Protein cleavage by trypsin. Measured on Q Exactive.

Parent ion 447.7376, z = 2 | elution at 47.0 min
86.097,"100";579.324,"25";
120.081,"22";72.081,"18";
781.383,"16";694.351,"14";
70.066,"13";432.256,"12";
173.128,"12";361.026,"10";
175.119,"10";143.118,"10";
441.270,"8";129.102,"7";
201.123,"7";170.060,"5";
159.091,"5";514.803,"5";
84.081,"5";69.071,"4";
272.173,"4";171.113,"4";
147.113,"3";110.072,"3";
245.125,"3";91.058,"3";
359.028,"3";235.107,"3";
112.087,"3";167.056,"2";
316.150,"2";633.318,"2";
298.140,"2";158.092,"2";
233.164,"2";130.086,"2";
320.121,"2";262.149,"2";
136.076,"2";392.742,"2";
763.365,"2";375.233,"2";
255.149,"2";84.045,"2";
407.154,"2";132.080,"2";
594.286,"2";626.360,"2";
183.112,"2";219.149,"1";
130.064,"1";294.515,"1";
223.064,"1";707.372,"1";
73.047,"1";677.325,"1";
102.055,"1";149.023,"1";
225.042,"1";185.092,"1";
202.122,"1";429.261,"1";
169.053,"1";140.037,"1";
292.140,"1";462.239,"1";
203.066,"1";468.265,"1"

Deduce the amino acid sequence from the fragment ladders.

The neutral mass of the precursor (m/z 447.7376, 2+) is 893.461 Da.

y ladder (C-terminus first), start = water + proton (19.018):
y1 175.119: +156.101 = R
y2 262.149: +87.030 = S
y3 375.233: +113.084 = L/I
y4 432.256: +57.023 = G
y5 579.324: +147.068 = F
y6 694.351: +115.027 = D
y7 781.383: +87.032 = S
Delta (MH+ - last y): 113.08 = L/I

Reading from the N-terminal end, the b series starts at a proton (1.007):
b2 201.123: +200.116 = maybe L/I + S, or T + V; order not shown
b3 316.150: +115.027 = D
b? 633.318: +317.168 = residues not identified by this step
Last b -> MH+ - H2O (whole peptide): 243.14 = maybe D + K, or R + S; order not shown

Answer: the peptide is ISDFGLSR, with calculated mass 893.461 Da. The mass differences alone cannot distinguish L from I.

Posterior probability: 99%
Assigned peaks:
| m/z | ion |
|---|---|
| 86.097 | L/I immonium |
| 112.087 | R-NH3 immonium |
| 120.081 | F immonium |
| 143.118 | internal-GL-CO |
| 158.092 | y1-NH3 |
| 171.113 | internal-GL |
| 173.128 | a2 |
| 175.119 | y1 |
| 183.112 | b2-H2O |
| 201.123 | b2 |
| 203.066 | internal-SD |
| 245.125 | y2-NH3 |
| 262.149 | y2 |
| 298.140 | b3-H2O |
| 316.150 | b3 |
| 320.121 | internal-DFG |
| 375.233 | y3 |
| 407.154 | internal-SDFG |
| 432.256 | y4 |
| 579.324 | y5 |
| 633.318 | b6 |
| 677.325 | y6-NH3 |
| 694.351 | y6 |
| 763.365 | y7-H2O |
| 781.383 | y7 |